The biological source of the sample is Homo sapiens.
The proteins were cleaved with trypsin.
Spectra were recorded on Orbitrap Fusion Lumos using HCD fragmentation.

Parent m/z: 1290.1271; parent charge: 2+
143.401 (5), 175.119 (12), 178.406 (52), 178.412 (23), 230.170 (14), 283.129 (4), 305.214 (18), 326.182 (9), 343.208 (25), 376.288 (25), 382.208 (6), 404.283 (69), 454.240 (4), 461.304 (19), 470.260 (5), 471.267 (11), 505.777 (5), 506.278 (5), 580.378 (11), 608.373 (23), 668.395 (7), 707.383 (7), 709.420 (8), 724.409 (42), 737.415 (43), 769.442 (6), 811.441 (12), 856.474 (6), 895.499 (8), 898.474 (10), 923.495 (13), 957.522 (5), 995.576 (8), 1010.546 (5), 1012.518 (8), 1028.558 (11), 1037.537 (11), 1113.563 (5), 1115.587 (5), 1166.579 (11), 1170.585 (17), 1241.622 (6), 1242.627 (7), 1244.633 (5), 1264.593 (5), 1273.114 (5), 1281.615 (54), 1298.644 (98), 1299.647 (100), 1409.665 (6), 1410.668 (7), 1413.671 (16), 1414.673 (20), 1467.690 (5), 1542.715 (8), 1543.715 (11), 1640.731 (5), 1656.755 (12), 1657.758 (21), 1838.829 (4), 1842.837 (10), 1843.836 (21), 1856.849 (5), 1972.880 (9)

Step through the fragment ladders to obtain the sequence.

The neutral mass calculated from the precursor m/z 1290.1271 and charge 2+ is 2578.240 Da.

y-ion ladder, read starting at the C-terminus, from H2O plus a proton (19.018):
y1 175.119: +156.101 = R
y3 343.208: +168.089 = perhaps A + P (order unknown)
y4 471.267: +128.059 = Q
y(n) 724.409: +253.142 = perhaps P + R (order unknown)
y(n) 811.441: +87.032 = S
y(n) 898.474: +87.033 = S
y(n) 1012.518: +114.044 = N
y(n) 1113.563: +101.045 = T
y(n) 1170.585: +57.022 = G
y(n) 1241.622: +71.037 = A
y(n) 1298.644: +57.022 = G
y(n) 1413.671: +115.027 = D
y(n) 1542.715: +129.044 = E
y(n) 1656.755: +114.040 = N
y(n) 1842.837: +186.082 = W
Subtracting the last y ion from MH+: 736.41 = a gap, not read here

b ions: N-terminus first, starting mass one proton (1.007):
b1 404.283: +403.276 = V with the terminal +304.21
b2 461.304: +57.021 = G
b3 608.373: +147.069 = F
b4 737.415: +129.042 = E
b5 923.495: +186.080 = W
b6 1037.537: +114.042 = N
b7 1166.579: +129.042 = E
b8 1281.615: +115.036 = D
b(n) 1409.665: +128.050 = perhaps Q, or A + G (order unknown)

That gives [TMTpro]-VGFEWNEDGAGTNSS<253.142>Q<168.089>R; these steps do not settle the rest.

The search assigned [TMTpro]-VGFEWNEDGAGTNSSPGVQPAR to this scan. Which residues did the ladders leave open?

The gap of 253.142 is PGV, calculated 253.143.
The gap of 168.089 is PA, calculated 168.090.
The peptide's calculated mass is 2578.237 Da.

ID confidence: very high, 99%
Peaks accounted for:
ion	m/z
y14+ isotope	1299.65
y14+	1298.64
b1+	404.28
b8+	1281.62
b4+	737.42
y7+	724.41
a1+	376.29
y3+	343.21
b3+	608.37
y17+ isotope	1657.76
y18+ isotope	1843.84
y15+ isotope	1414.67
b2+	461.30
tag ion	305.21
y12+	1170.59
y15+	1413.67
b5+	923.50
y8+	811.44
y1+	175.12
y17+	1656.76
b7+	1166.58
a3+	580.38
y4+	471.27
b6+	1037.54
y16+ isotope	1543.72
y9+	898.47
y18+	1842.84
y3-NH3+	326.18
y10+	1012.52
y16+	1542.72
a4+	709.42
a5+	895.50
y13+ isotope	1242.63
b10+ isotope	1410.67
y7-NH3+	707.38
y13+	1241.62
b10+	1409.67
PGVQ internal	382.21
y11+	1113.56
b15-NH3+	1838.83
y4-NH3+	454.24